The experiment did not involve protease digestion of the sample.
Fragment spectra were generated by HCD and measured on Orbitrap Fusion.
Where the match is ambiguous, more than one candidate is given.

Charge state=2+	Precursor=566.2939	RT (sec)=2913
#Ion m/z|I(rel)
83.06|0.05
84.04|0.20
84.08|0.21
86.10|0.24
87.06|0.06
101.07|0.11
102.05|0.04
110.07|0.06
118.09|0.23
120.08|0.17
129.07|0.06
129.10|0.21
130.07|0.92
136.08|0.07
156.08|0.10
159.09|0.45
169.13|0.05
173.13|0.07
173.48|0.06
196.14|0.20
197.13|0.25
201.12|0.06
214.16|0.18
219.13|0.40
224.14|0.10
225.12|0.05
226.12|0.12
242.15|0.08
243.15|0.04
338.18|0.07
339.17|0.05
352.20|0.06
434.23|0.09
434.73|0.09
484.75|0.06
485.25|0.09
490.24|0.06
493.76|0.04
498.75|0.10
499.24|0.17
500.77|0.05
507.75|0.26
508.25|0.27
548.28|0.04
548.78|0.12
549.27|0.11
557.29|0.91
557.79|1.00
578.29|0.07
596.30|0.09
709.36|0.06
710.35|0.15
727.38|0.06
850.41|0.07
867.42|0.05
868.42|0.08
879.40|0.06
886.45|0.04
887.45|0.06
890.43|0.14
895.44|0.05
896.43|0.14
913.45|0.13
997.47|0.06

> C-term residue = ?
That is valine (V).

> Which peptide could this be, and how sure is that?
QLNKENWTV, 0.99

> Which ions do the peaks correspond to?
y1 = 118.09, y2 = 219.13, y7 = 890.43, b2 = 242.15, b6 = 727.38, b7 = 913.45, b8++ = 507.75, y2-H2O = 201.12, b2-H2O = 224.14, b2-NH3 = 225.12, b3-H2O = 338.18, b3-NH3 = 339.17, b5-NH3 = 596.30, b6-H2O = 709.36, b6-NH3 = 710.35, b7-H2O = 895.44, b7-NH3 = 896.43, b8-NH3 = 997.47, b8-H2O++ = 498.75, b8-NH3++ = 499.24, a1 = 101.07, a2 = 214.16, precursor-H2O++ = 557.29, int NK = 243.15, imm E-H2O = 84.04, imm K-NH3 = 84.08, imm L/I = 86.10, imm N = 87.06, imm E = 102.05, imm W = 159.09, b8++ isotope = 508.25, precursor-H2O++ isotope = 557.79